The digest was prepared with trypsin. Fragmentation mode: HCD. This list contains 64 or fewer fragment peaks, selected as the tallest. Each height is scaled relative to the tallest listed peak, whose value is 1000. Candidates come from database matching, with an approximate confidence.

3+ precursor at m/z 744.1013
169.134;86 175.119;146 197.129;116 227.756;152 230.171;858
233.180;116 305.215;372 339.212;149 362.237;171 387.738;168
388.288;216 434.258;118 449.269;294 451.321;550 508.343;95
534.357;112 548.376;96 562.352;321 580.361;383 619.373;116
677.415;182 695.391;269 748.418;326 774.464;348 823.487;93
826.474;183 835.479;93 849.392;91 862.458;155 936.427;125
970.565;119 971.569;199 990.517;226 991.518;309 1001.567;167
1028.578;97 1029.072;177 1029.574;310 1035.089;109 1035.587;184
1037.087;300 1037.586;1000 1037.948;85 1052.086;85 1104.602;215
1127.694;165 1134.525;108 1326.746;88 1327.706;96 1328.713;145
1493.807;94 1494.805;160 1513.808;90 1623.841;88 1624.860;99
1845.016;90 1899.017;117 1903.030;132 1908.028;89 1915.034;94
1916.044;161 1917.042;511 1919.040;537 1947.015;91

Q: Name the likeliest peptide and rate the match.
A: [TMTpro]-GSIGENQIK[TMTpro]DEK[TMTpro] (confidence 0.99)

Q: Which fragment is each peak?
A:
  451.321 y1
  580.361 y2
  305.215 cleaved tag
  748.418 b5
  562.352 b3
  449.269 b2
  695.391 y3
  990.517 b7
  362.237 b1
  1127.694 y4
  862.458 b6
  619.373 b4
  534.357 a3

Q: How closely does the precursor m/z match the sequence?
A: The computed m/z is 744.1002; the error is therefore +1.5 ppm.

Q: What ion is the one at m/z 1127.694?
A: The m/z 1127.694 peak is y4, meaning the last 4 residues (KDEK), charge 1+.

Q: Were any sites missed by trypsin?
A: 1; cleavage was missed after K9.